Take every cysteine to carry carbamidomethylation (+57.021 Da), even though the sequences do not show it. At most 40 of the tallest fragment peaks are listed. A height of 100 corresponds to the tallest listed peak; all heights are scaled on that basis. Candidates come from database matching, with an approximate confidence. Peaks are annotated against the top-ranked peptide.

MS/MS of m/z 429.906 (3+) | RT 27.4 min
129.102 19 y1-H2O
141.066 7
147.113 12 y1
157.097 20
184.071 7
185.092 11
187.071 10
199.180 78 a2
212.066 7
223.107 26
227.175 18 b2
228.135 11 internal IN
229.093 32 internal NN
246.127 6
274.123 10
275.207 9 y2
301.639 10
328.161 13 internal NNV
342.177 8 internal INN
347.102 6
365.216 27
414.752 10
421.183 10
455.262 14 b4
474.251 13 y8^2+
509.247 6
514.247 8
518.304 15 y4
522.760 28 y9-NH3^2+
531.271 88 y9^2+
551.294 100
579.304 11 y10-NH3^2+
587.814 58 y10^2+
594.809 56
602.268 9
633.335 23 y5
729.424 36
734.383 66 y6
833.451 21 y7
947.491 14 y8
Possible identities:
* IINNVTDGWKK (0.99)
Formula: C58H94N16O17; Intensity explained: 59%; Backbone bonds with an ion: 9 of 10

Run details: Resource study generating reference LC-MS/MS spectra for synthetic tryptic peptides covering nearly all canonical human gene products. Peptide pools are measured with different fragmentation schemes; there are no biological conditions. The sample: run type: standard. Precursor fragmentation: HCD. The peptides are synthetic standards.